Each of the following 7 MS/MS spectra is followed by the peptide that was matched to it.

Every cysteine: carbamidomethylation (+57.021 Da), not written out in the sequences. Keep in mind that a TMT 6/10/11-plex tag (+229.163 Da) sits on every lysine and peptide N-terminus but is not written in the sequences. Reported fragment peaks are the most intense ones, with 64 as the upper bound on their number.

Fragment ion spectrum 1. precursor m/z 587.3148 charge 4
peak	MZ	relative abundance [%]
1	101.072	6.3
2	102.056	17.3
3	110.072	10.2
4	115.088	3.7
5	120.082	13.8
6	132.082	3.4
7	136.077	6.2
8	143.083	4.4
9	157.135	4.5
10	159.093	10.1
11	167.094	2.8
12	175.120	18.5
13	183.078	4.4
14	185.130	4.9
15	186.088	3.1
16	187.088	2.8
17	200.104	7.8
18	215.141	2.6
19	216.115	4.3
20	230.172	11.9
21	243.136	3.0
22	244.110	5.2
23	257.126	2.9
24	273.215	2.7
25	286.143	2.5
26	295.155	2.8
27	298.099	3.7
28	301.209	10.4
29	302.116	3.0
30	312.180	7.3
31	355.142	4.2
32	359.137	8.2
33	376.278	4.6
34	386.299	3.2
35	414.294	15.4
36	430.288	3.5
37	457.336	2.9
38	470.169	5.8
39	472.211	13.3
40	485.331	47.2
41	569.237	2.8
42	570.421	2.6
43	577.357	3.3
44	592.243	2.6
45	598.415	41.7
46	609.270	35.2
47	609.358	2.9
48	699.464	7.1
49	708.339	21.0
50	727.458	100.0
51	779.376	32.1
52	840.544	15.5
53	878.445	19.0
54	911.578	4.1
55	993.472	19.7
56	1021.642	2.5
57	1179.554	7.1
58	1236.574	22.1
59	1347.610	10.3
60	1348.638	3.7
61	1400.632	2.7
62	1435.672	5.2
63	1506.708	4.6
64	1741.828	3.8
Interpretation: AIALELAAQGWDVAVHCHR
Conf.: firm, 99%
Elemental formula: C101[13C]4H165N30[15N]O28S; Theoretical neutral mass: 2345.2266 Da; Share of listed intensity explained: 89%; Bond coverage: 17 of 18; Precursor neutral mass: 2345.230 Da
Assignments: [(175.120, "y1+"), (312.180, "y2+"), (472.211, "y3+"), (609.270, "y4+"), (708.339, "y5+"), (779.376, "y6+"), (878.445, "y7+"), (993.472, "y8+"), (1179.554, "y9+"), (1236.574, "y10+"), (1435.672, "y12+"), (1506.708, "y13+"), (301.209, "b1+"), (414.294, "b2+"), (485.331, "b3+"), (598.415, "b4+"), (727.458, "b5+"), (840.544, "b6+"), (911.578, "b7+"), (295.155, "y2-NH3+"), (592.243, "y4-NH3+"), (1347.610, "y11-NH3+"), (273.215, "a1+"), (386.299, "a2+"), (457.336, "a3+"), (570.421, "a4+"), (699.464, "a5+"), (115.088, "internal AA-CO"), (143.083, "internal AA"), (157.135, "internal IA-CO"), (185.130, "internal IA"), (186.088, "internal QG"), (200.104, "internal AQ"), (215.141, "internal LE-CO"), (216.115, "internal GW-CO"), (243.136, "internal LE"), (244.110, "internal GW"), (257.126, "internal AQG"), (286.143, "internal DVA"), (298.099, "internal HC"), (302.116, "internal WD"), (359.137, "internal GWD"), (101.072, "imm Q"), (102.056, "imm E"), (110.072, "imm H"), (159.093, "imm W"), (230.172, "intact tag")]

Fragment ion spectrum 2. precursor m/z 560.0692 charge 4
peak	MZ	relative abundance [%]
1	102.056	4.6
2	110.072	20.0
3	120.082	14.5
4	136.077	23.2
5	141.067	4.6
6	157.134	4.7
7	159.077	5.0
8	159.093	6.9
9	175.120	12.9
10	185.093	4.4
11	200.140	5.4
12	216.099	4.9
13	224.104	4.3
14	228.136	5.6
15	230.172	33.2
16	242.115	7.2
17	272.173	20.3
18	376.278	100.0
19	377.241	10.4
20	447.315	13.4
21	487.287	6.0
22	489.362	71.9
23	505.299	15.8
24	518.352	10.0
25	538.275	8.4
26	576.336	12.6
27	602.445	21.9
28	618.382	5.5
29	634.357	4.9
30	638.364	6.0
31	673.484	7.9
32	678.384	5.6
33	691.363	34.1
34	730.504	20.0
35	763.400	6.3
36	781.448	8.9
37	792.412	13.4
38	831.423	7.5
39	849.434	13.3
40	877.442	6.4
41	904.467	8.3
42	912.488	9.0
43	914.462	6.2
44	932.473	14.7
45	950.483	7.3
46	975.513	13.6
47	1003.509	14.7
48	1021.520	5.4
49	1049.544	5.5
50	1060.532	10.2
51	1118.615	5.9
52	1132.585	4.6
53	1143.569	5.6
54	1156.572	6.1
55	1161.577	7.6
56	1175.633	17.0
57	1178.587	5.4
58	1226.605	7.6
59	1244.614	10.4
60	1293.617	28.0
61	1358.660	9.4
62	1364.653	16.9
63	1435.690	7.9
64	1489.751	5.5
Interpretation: FQADTGTAGTTNLGALLK
Conf.: firm, 99%
Elemental formula: C93[13C]8H167N23[15N]2O31; Theoretical neutral mass: 2236.2469 Da; Share of listed intensity explained: 57%; Bond coverage: 13 of 17; Precursor neutral mass: 2236.248 Da
Assignments: [(376.278, "y1+"), (489.362, "y2+"), (602.445, "y3+"), (673.484, "y4+"), (730.504, "y5+"), (377.241, "b1+"), (505.299, "b2+"), (576.336, "b3+"), (691.363, "b4+"), (792.412, "b5+"), (849.434, "b6+"), (950.483, "b7+"), (1021.520, "b8+"), (487.287, "b2-H2O+"), (831.423, "b6-H2O+"), (932.473, "b7-H2O+"), (1003.509, "b8-H2O+"), (1060.532, "b9-H2O+"), (1161.577, "b10-H2O+"), (1489.751, "b13-H2O+"), (141.067, "internal TG-H2O"), (159.077, "internal TG"), (200.140, "internal NL-CO"), (216.099, "internal TN"), (228.136, "internal NL"), (120.082, "imm F"), (230.172, "intact tag")]

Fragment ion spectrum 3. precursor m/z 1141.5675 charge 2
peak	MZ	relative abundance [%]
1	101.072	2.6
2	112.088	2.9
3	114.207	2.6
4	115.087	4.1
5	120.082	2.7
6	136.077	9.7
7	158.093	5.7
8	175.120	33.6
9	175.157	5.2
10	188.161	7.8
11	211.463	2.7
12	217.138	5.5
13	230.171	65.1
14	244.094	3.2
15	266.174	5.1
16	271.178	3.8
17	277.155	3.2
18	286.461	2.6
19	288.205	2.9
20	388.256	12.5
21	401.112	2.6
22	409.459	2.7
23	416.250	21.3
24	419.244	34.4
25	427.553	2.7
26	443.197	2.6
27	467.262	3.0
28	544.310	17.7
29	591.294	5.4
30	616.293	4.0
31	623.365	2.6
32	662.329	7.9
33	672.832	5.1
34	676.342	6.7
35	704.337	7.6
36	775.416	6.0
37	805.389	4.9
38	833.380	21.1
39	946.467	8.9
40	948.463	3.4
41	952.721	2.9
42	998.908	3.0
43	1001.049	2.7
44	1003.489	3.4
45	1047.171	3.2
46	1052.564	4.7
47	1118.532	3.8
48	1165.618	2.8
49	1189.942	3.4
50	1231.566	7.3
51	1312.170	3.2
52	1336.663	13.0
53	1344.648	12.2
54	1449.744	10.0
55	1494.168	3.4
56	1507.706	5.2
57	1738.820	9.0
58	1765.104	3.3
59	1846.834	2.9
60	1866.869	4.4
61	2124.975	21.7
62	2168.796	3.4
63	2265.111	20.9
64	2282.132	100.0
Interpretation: WQCELGNNLYIAGDMLR
Conf.: firm, 99%
Elemental formula: C97[13C]4H157N26[15N]O29S2; Theoretical neutral mass: 2281.1186 Da; Share of listed intensity explained: 76%; Bond coverage: 15 of 16; Precursor neutral mass: 2281.120 Da
Assignments: [(175.120, "y1+"), (288.205, "y2+"), (419.244, "y3+"), (591.294, "y5+"), (662.329, "y6+"), (775.416, "y7+"), (1165.618, "y10+"), (1336.663, "y12+"), (1449.744, "y13+"), (1738.820, "y15+"), (1866.869, "y16+"), (416.250, "b1+"), (544.310, "b2+"), (704.337, "b3+"), (833.380, "b4+"), (946.467, "b5+"), (1003.489, "b6+"), (1231.566, "b8+"), (1344.648, "b9+"), (1507.706, "b10+"), (158.093, "y1-NH3+"), (271.178, "y2-NH3+"), (1846.834, "b14-NH3+"), (388.256, "a1+"), (676.342, "a3+"), (805.389, "a4+"), (2282.132, "precursor+"), (244.094, "internal AGD"), (277.155, "internal LY"), (101.072, "imm Q"), (112.088, "imm R-NH3"), (136.077, "imm Y"), (230.171, "intact tag")]

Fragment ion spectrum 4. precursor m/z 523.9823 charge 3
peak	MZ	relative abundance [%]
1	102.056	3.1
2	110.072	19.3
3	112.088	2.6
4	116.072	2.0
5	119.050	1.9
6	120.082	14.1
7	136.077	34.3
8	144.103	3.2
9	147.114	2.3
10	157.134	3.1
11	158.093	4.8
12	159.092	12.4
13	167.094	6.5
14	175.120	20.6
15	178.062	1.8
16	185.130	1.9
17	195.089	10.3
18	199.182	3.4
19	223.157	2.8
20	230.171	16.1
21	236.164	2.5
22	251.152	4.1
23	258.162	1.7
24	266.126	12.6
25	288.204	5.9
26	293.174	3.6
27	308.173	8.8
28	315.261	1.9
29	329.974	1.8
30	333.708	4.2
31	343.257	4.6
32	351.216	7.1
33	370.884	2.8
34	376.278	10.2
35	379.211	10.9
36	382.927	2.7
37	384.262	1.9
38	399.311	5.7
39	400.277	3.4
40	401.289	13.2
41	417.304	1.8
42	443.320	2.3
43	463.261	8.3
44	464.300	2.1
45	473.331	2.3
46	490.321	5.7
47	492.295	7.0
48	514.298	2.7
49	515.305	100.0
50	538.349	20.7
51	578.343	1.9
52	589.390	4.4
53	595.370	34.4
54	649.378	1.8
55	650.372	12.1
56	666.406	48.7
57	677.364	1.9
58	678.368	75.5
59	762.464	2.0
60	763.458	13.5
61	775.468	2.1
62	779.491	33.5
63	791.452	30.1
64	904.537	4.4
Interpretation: LGDYILAGHLLR
Conf.: firm, 99%
Elemental formula: C70[13C]4H121N18[15N]O18; Theoretical neutral mass: 1568.9242 Da; Share of listed intensity explained: 82%; Bond coverage: 11 of 11; Precursor neutral mass: 1568.925 Da
Assignments: [(175.120, "y1+"), (288.204, "y2+"), (401.289, "y3+"), (538.349, "y4+"), (595.370, "y5+"), (666.406, "y6+"), (333.708, "y6++"), (779.491, "y7+"), (343.257, "b1+"), (400.277, "b2+"), (515.305, "b3+"), (678.368, "b4+"), (791.452, "b5+"), (904.537, "b6+"), (158.093, "y1-NH3+"), (384.262, "y3-NH3+"), (578.343, "y5-NH3+"), (649.378, "y6-NH3+"), (762.464, "y7-NH3+"), (315.261, "a1+"), (650.372, "a4+"), (763.458, "a5+"), (157.134, "internal LA-CO"), (167.094, "internal GH-CO"), (185.130, "internal LA"), (195.089, "internal GH"), (223.157, "internal HL-CO"), (251.152, "internal HL"), (266.126, "internal AGH"), (308.173, "internal GHL"), (379.211, "internal LAGH"), (110.072, "imm H"), (112.088, "imm R-NH3"), (136.077, "imm Y"), (230.171, "intact tag")]

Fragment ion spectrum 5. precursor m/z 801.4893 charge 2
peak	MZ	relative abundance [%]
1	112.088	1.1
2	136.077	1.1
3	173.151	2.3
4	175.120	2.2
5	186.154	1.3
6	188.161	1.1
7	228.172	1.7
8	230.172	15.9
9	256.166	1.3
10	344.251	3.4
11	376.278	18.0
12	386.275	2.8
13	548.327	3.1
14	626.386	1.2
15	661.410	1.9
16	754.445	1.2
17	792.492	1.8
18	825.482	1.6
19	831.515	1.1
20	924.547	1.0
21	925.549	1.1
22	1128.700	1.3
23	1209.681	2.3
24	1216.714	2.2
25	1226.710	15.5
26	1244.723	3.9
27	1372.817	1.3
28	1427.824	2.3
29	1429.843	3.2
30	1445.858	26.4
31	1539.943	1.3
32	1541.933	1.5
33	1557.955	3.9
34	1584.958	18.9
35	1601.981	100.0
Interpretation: RGTVQAVLGDK
Conf.: firm, 99%
Elemental formula: C64[13C]8H126N18[15N]2O20; Theoretical neutral mass: 1600.9666 Da; Share of listed intensity explained: 69%; Bond coverage: 5 of 10; Precursor neutral mass: 1600.964 Da
Assignments: [(376.278, "y1+"), (548.327, "y3+"), (661.410, "y4+"), (831.515, "y6+"), (1216.714, "y10+"), (386.275, "b1+"), (1226.710, "b10+"), (626.386, "b4-NH3+"), (754.445, "b5-NH3+"), (825.482, "b6-NH3+"), (924.547, "b7-NH3+"), (1209.681, "b10-NH3+"), (792.492, "precursor-H2O++"), (1601.981, "precursor+"), (112.088, "imm R-NH3"), (230.172, "intact tag"), (925.549, "b7-NH3+ isotope")]

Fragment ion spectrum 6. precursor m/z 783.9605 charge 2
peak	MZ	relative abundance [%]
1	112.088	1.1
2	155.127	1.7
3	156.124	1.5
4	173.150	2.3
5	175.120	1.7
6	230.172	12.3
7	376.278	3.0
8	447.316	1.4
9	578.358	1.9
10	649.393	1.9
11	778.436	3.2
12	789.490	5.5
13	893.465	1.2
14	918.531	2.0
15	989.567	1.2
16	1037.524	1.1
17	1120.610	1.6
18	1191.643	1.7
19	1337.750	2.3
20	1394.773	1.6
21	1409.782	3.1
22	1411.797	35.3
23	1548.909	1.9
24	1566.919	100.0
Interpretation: SKDEAMAK
Conf.: good, 90%
Elemental formula: C59[13C]12H122N13[15N]3O20S; Theoretical neutral mass: 1565.9056 Da; Share of listed intensity explained: 72%; Bond coverage: 6 of 7; Precursor neutral mass: 1565.906 Da
Assignments: [(376.278, "y1+"), (447.316, "y2+"), (578.358, "y3+"), (649.393, "y4+"), (778.436, "y5+"), (893.465, "y6+"), (789.490, "b3+"), (918.531, "b4+"), (989.567, "b5+"), (1120.610, "b6+"), (1191.643, "b7+"), (1566.919, "precursor+"), (230.172, "intact tag")]

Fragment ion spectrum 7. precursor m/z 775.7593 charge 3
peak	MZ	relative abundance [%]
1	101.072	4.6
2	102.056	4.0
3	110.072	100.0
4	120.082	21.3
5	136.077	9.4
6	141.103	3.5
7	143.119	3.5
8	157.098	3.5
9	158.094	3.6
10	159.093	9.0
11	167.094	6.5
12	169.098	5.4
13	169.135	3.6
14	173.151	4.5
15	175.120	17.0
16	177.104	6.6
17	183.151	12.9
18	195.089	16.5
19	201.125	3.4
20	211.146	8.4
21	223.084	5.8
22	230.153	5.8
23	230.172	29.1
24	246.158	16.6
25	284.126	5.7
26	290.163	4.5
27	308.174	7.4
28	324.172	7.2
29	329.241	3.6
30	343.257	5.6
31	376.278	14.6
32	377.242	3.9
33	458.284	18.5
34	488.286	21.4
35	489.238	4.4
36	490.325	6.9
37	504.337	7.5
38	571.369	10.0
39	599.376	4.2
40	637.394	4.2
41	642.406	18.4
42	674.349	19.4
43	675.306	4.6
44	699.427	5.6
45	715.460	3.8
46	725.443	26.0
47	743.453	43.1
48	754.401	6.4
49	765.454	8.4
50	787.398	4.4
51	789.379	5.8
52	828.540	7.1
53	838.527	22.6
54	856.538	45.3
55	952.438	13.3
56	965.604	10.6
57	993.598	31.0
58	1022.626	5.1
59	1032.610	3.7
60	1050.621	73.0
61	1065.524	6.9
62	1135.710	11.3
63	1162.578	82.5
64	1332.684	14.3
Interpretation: LDIATLHGIPLYDADLEAR
Conf.: firm, 99%
Elemental formula: C102[13C]4H170N25[15N]O32; Theoretical neutral mass: 2324.2579 Da; Share of listed intensity explained: 80%; Bond coverage: 16 of 18; Precursor neutral mass: 2324.256 Da
Assignments: [(175.120, "y1+"), (246.158, "y2+"), (488.286, "y4+"), (674.349, "y6+"), (789.379, "y7+"), (952.438, "y8+"), (1065.524, "y9+"), (1162.578, "y10+"), (1332.684, "y12+"), (343.257, "b1+"), (458.284, "b2+"), (571.369, "b3+"), (642.406, "b4+"), (743.453, "b5+"), (856.538, "b6+"), (993.598, "b7+"), (1050.621, "b8+"), (158.094, "y1-NH3+"), (725.443, "b5-H2O+"), (838.527, "b6-H2O+"), (1032.610, "b8-H2O+"), (715.460, "a5+"), (828.540, "a6+"), (965.604, "a7+"), (1022.626, "a8+"), (167.094, "internal HG-CO"), (183.151, "internal IP-CO"), (195.089, "internal HG"), (211.146, "internal IP"), (308.174, "internal LHG"), (489.238, "internal PLYD"), (675.306, "internal PLYDAD"), (102.056, "imm E"), (110.072, "imm H"), (136.077, "imm Y"), (230.172, "intact tag")]

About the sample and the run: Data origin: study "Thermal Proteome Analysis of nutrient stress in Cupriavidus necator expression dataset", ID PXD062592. The sample was obtained from Cupriavidus necator H16. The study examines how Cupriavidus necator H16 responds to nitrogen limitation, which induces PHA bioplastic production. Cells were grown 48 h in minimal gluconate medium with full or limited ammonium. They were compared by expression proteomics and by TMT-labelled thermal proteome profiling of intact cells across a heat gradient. Digestion enzyme: trypsin. Which instrument? Q Exactive. Processing: isotope clusters collapsed and converted to charge 1; other peaks left as measured.